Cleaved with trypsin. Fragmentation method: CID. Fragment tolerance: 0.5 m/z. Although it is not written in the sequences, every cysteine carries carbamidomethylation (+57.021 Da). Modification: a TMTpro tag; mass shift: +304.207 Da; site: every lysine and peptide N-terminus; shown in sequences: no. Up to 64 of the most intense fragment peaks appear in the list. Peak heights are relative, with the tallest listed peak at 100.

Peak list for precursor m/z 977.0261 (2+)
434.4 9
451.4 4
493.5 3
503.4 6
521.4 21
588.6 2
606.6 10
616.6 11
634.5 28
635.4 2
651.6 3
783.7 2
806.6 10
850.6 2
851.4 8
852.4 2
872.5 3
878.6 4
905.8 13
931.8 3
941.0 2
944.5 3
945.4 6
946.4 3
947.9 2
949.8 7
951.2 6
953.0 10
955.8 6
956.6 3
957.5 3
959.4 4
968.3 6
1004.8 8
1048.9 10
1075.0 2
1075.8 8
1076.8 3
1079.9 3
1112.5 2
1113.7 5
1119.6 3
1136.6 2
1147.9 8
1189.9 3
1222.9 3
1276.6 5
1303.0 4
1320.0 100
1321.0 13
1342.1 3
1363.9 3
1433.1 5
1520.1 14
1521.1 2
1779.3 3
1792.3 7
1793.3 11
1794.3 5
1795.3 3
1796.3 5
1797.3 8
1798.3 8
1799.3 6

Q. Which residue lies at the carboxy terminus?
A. Arginine, i.e. R.

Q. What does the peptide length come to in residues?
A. It contains 15 residues.

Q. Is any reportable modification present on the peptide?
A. No, there is none to report.

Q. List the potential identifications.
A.
* ESIPFAVVGSCEVVR: very high, 99%

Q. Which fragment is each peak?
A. 806.6 y7+ | 905.8 y8+ | 1004.8 y9+ | 1075.8 y10+ | 1222.9 y11+ | 1320.0 y12+ | 1433.1 y13+ | 1520.1 y14+ | 434.4 b1+ | 521.4 b2+ | 634.5 b3+ | 878.6 b5+ | 949.8 b6+ | 1048.9 b7+ | 1147.9 b8+ | 1779.3 b14+ | 1303.0 y12-NH3+ | 616.6 b3-H2O+ | 931.8 b6-H2O+ | 493.5 a2+ | 606.6 a3+ | 850.6 a5+ | 968.3 p-H2O++ | 635.4 b3+ iso1 | 1076.8 y10+ iso1 | 1321.0 y12+ iso1 | 1521.1 y14+ iso1